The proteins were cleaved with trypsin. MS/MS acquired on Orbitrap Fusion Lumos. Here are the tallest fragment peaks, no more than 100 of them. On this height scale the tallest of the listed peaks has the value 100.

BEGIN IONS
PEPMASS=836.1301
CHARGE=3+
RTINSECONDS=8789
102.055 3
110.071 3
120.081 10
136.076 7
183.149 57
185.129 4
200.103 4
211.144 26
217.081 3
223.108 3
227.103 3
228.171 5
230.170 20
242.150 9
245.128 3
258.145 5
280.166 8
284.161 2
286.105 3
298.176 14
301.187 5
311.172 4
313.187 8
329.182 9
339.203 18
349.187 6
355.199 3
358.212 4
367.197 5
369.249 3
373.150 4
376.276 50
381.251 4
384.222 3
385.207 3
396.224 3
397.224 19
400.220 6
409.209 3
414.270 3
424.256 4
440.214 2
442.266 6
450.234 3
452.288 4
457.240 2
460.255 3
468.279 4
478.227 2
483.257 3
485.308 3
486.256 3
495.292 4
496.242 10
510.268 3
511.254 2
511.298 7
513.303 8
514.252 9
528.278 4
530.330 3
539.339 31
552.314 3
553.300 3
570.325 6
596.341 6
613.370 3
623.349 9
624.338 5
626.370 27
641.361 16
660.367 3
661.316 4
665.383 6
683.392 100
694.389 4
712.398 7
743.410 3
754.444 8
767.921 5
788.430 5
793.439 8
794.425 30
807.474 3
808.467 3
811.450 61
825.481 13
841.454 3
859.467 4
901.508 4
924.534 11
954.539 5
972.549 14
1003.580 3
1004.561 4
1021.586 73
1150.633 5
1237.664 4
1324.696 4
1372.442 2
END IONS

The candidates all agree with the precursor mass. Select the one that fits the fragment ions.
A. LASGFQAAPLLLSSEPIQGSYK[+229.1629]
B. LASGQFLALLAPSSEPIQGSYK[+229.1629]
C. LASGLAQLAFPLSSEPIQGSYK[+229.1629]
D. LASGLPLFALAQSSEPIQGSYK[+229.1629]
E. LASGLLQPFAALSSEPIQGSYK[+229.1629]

Answer: C
The number of matched b and y ions is 13 for A, 16 for B, 21 for C, 14 for D and 14 for E.

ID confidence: 0.99
Fragment annotation: 683.39 y(4)+; 1021.59 y(7)+; 811.45 y(5)+; 183.15 internal-PL-CO; 376.28 y(1)+; 539.34 y(2)+; 794.43 y(5)-NH3+; 626.37 y(3)+; 211.14 internal-PL; 230.17 cleaved tag; 397.22 y(5)-H2O++; 339.20 internal-PIQ; 641.36 b(7)+; 298.18 internal-PLS; 972.55 b(10)+; 825.48 b(9)+; 924.53 y(6)+; 120.08 imm. F; 329.18 b(4)+; 514.25 internal-PLSSE; 242.15 internal-QL; 623.35 b(7)-H2O+; 793.44 y(5)-H2O+; 754.44 b(8)+; 280.17 internal-PLS-H2O; 313.19 internal-LAQ; 513.30 b(6)+; 136.08 imm. Y; 511.30 y(7)++; 442.27 b(5)+; 665.38 y(4)-H2O+; 624.34 b(7)-NH3+; 954.54 b(10)-H2O+; 1150.63 y(8)+; 258.15 internal-SGL; 301.19 a(4)+; 767.92 y(12)++; 495.29 b(6)-H2O+; 311.17 b(4)-H2O+; 185.13 b(2)+; 1237.66 y(9)+; 200.10 internal-AQ; 358.21 internal-FPL; 424.26 b(5)-H2O+; 1324.70 y(10)+; 1004.56 y(7)-NH3+; 483.26 internal-PIQGS; 385.21 internal-PLSS; 841.45 y(13)++; 102.06 imm. E; 384.22 internal-AQLA; 460.26 internal-QLAF; 245.13 internal-FP; 807.47 b(9)-H2O+; 396.22 internal-PIQG; 485.31 a(6)+; 217.08 internal-SE; 414.27 a(5)+; 227.10 internal-EP; 613.37 a(7)+; 1003.58 y(7)-H2O+